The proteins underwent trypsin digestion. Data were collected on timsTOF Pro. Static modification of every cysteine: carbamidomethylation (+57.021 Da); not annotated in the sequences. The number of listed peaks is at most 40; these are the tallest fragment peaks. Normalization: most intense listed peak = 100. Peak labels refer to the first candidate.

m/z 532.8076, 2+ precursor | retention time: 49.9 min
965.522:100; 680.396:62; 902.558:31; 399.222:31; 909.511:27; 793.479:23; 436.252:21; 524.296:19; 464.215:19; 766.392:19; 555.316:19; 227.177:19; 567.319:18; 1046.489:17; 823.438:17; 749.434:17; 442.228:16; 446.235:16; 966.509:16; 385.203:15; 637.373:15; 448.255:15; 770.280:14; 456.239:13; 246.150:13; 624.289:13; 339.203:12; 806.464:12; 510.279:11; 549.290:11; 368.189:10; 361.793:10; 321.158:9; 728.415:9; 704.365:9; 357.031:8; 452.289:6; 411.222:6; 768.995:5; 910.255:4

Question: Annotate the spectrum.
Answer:
mz,ion
411.222,y3 +YTK
567.319,y5 +GV
680.396,y6 +L
793.479,y7 +I
965.522,y9 +GD
385.203,b4
555.316,b6 +LG
524.296,parent-17^2
399.222,internal GDIL

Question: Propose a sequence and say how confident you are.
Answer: VGDILGVYTK
Est. probability: 90%